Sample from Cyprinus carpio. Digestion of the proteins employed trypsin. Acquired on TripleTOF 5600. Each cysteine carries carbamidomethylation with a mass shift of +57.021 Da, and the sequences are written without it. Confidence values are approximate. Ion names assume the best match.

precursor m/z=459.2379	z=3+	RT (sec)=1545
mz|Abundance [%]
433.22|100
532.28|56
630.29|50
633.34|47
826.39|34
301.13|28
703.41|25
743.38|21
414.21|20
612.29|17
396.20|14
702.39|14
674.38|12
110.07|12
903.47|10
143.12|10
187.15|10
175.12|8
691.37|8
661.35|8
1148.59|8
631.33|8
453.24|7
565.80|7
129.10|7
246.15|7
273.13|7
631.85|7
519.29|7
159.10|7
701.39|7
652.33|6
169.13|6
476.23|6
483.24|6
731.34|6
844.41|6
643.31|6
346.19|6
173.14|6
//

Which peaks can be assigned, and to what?
mz,ion
175.12,y1
346.19,y3
433.22,y4
532.28,y5
633.34,y6
301.13,b2
414.21,b3
630.29,b5
743.38,b6
844.41,b7
396.20,b3-18
483.24,b4-18
612.29,b5-18
273.13,a2
453.24,precursor-18(3+)
110.07,imm H

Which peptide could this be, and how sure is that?
HYISELTVSNGR
Posterior probability: 99%
Alternatives: none